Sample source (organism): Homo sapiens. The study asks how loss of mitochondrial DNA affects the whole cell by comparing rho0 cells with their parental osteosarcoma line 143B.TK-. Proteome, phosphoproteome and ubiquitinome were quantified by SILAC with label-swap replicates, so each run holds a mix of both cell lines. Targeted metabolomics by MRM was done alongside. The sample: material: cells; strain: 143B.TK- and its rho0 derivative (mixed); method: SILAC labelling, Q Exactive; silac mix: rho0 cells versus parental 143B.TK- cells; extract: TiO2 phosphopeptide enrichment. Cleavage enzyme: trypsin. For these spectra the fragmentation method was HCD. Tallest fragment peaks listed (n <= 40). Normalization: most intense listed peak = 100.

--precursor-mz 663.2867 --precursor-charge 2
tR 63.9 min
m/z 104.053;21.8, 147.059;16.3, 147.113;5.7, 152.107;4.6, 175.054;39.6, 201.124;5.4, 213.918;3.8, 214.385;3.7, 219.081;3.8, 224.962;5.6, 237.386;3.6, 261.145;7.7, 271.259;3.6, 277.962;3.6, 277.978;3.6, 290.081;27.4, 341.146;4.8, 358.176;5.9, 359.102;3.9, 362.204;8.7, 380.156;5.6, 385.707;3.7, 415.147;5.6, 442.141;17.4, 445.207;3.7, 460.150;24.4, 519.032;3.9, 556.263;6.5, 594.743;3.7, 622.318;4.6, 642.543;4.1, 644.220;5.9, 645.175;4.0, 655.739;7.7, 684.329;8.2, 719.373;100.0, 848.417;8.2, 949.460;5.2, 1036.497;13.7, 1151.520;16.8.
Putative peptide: [+43.0058]-MDSTEPPYSQK
Confidence: confident, 99%
PTMs: carbamylation on the N-terminus
Formula: C55H84N14O22S
Share of listed intensity explained: 70%
Cleavages seen: 8 of 10
Neutral mass: 1324.559 Da
Order not shown by the fragments: P7-Y8, S9-Q10
Peak assignments:
mz,ion
104.053,imm M
147.059,a1
147.113,y1
175.054,b1
290.081,b2
358.176,internal-PPY
359.102,b3-H2O
362.204,y3
445.207,internal-PPYS
460.150,b4-H2O
622.318,y5
719.373,y6
848.417,y7
949.460,y8
1036.497,y9
1151.520,y10